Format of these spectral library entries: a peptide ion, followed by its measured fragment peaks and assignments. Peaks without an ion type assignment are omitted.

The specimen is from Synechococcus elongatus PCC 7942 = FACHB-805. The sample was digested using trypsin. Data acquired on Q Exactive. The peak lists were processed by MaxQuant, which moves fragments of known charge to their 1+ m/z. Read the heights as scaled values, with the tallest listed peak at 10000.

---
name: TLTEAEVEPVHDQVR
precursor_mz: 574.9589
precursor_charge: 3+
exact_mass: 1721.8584
mz: [110.071,158.093,173.092,175.119,183.076,187.144,197.128,201.087,201.124,203.103,213.087,215.139,229.119,231.097,300.157,302.134,316.190,402.247,431.178,654.331,850.454,979.493,1078.566]
height: [763,142,550,1162,169,10000,269,1234,758,1052,323,2222,591,1956,669,858,215,784,385,1385,3779,804,868]
assignment: ["imm. H","y1-NH3","int(EA-CO)","y1","int(EA-H2O)","a2","b2-H2O","int(EA)","int(EV-CO)","int(TE-CO)","int(TE-H2O)","b2","int(EV)","int(TE)","int(AEV)","int(TEA)","b3","y3","int(TEAE)","y5","y7","y8","y9"]
Match confidence: 0.99

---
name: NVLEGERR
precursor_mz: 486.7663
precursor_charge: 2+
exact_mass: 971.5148
mz: [112.087,158.093,175.119,186.124,214.119,331.219,500.257,517.286,629.301,646.324,742.383,759.414,798.420]
height: [1066,293,5220,10000,4863,2169,1375,665,1703,771,2844,1298,303]
assignment: ["imm. R-NH3","y1-NH3","y1","a2","b2","y2","y4-NH3","y4","y5-NH3","y5","y6-NH3","y6","b7"]
Match confidence: 0.98

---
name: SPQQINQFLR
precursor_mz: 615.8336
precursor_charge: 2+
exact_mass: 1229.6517
mz: [120.081,157.097,167.082,175.119,185.092,198.124,226.118,242.149,243.110,257.124,288.203,295.141,313.150,354.176,435.273,441.210,563.328,660.345,677.373,790.457,901.487,918.515,1029.543,1046.572]
height: [1842,8647,1486,5903,5015,940,4451,691,645,673,2003,953,1670,2194,1542,2063,1683,893,9741,10000,1932,9160,2625,5337]
assignment: ["imm. F","a2","b2-H2O","y1","b2","int(PQ-CO)","int(PQ)","int(QI)","int(NQ)","int(QQ)","y2","b3-H2O","b3","int(PQQ)","y3","b4","y4","y5-NH3","y5","y6","y7-NH3","y7","y8-NH3","y8"]
Match confidence: 0.99

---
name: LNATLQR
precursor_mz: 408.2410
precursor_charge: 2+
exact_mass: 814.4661
mz: [112.087,145.097,157.108,158.092,173.092,175.119,186.087,187.144,200.139,211.107,215.139,228.134,242.149,282.144,286.150,299.171,303.177,343.197,382.208,383.191,399.234,416.261,500.286,517.308,570.330,588.345,684.376,685.362,702.388]
height: [173,201,135,984,220,3196,460,392,967,2252,219,3899,497,363,1608,497,1719,121,468,426,599,4758,224,4639,924,10000,396,2861,7495]
assignment: ["imm. R-NH3","int(AT-CO)","y1-H2O","y1-NH3","int(AT)","y1","int(NA)","int(TL-CO)","a2","b2-NH3","int(TL)","b2","int(LQ)","b3-NH3","y2-NH3","b3","y2","int(TLQ)","b4-H2O","b4-NH3","prec-H2O^2","y3","y4-NH3","y4","y5-H2O","y5","y6-H2O","y6-NH3","y6"]
Match confidence: 0.99